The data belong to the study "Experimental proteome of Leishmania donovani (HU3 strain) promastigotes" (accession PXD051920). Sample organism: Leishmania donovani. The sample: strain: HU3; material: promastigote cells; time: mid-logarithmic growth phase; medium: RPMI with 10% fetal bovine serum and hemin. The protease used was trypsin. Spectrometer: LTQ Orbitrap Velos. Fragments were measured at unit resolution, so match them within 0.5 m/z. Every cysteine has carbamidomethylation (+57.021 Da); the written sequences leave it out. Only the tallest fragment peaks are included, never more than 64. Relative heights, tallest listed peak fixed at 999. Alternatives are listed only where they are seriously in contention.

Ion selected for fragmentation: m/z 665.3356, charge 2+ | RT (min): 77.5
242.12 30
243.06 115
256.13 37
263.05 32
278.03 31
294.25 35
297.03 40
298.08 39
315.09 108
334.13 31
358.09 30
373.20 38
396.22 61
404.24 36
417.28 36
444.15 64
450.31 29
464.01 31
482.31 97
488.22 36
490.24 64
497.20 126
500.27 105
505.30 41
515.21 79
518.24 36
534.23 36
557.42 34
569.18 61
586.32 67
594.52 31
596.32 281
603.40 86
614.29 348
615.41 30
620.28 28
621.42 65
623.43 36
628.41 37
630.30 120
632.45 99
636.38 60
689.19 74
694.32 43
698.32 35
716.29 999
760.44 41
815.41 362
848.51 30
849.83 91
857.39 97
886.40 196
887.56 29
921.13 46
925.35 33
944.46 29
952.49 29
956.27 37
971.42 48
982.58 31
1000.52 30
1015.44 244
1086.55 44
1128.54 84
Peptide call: NSLEAVPEEDVK
Conf.: near certain, 99%
Runners-up: none in contention
Modified residues: none; Monoisotopic mass: 1328.6460 Da; Error: +8.0 ppm; Cleavages seen: 6 of 11; Protein: Nucleolar protein 56 (CGC20_36000, A0A3S5H6F4); Measured neutral mass: 1328.657 Da
Peak assignments: 716.29 -> y6 | 815.41 -> y7 | 614.29 -> b6 | 596.32 -> b6-H2O | 1015.44 -> y9 | 886.40 -> y8 | 497.20 -> b5-H2O | 315.09 -> b3 | 1128.54 -> y10 | 515.21 -> b5 | 586.32 -> a6 | 444.15 -> b4 | 490.24 -> y4 | 694.32 -> b7-NH3 | 297.03 -> b3-H2O | 698.32 -> y6-H2O | 615.41 -> b6 iso1 | 887.56 -> y8 iso1